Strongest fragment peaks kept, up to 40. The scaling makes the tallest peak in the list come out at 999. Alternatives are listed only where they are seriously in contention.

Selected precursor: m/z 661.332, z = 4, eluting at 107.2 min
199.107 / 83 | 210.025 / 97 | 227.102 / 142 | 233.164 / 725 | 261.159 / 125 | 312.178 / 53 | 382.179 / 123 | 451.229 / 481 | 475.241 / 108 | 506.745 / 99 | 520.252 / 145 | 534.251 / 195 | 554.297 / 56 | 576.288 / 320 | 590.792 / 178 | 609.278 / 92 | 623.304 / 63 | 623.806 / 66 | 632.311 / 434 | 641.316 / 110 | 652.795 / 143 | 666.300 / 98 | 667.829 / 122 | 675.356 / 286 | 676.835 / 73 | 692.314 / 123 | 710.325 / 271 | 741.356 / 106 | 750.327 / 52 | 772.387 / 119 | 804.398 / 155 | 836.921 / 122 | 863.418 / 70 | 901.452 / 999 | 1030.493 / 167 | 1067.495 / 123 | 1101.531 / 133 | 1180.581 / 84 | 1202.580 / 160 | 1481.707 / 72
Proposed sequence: FIPPNYHTPPYLTAEPEVTYHR [secure, 99%]
Elemental formula: C125H176N30O34; Explained intensity: 63%; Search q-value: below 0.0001; Observed mass: 2641.299 Da; Order not shown by the fragments: F1-I2, P3-T8, P9-L12, H21-R22
Annotation:
ion	m/z
y2	312.18
y3	475.24
y4	576.29
y5	675.36
y6	804.40
y7	901.45
y7 2+	451.23
y8	1030.49
y9	1101.53
y10	1202.58
y14 2+	836.92
b2	261.16
y8-H2O 2+	506.75
a2	233.16
internal TP	199.11
internal EP	227.10
internal PPNYH	609.28
internal PPNYHT	710.33

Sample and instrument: The study's record names Homo sapiens and Mus musculus. The digesting enzyme was trypsin. Data acquired on Q Exactive.